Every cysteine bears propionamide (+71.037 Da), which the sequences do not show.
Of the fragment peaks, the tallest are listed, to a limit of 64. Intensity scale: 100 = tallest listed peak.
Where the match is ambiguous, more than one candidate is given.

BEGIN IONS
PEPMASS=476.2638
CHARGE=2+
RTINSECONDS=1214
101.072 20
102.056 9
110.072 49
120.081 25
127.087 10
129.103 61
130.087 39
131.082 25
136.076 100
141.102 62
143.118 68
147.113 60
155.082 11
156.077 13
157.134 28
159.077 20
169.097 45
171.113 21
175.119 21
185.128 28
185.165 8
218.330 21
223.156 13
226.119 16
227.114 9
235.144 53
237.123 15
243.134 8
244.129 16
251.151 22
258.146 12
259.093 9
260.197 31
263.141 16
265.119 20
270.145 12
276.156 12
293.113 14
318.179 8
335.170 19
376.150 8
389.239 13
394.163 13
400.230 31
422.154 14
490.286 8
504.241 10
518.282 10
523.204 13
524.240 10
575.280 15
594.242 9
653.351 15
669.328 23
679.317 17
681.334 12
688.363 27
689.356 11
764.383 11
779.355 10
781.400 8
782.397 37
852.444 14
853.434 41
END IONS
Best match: VAQYTIEK (prob. 99%)
Modified residues: none
Formula: C43H70N10O14
Error: +6.0 ppm
Intensity explained: 34%
Cleavage: one end was not made by the enzyme
Explained peaks: 101.072 is immonium Q | 102.056 is immonium E | 129.103 is y1-H2O | 130.087 is y1-NH3 | 136.076 is immonium Y | 143.118 is a2 | 147.113 is y1 | 171.113 is b2 | 258.146 is y2-H2O | 276.156 is y2 | 318.179 is y5-H2O^2 | 389.239 is y3 | 490.286 is y4 | 653.351 is y5 | 764.383 is y6-NH3 | 781.400 is y6 | 852.444 is y7

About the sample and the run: The peptides result from digestion with trypsin. Spectra from Q Exactive.